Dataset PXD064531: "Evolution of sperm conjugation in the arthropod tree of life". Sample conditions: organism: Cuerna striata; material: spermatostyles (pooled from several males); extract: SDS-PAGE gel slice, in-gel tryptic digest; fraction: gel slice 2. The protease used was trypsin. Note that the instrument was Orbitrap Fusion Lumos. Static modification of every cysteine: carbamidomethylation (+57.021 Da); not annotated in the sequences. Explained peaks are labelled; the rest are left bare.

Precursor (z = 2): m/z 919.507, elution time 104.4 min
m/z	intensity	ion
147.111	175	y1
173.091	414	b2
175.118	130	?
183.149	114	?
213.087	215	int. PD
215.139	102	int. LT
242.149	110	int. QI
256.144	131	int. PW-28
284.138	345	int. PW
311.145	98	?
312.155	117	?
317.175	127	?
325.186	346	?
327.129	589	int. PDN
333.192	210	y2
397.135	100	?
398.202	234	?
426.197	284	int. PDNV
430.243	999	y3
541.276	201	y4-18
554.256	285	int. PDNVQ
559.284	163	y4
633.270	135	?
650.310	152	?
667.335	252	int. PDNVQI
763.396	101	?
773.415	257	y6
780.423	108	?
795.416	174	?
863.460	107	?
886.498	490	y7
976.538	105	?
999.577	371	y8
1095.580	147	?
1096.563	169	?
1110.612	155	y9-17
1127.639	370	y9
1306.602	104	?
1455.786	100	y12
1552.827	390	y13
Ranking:
#1 TALPDNVQILTLEPWK [99%]
Formula: C85H136N20O25
Theoretical neutral mass: 1836.9985 Da
Intensity explained: 72%
Backbone bonds with an ion: 11 of 15
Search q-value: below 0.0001
Observed mass: 1836.999 Da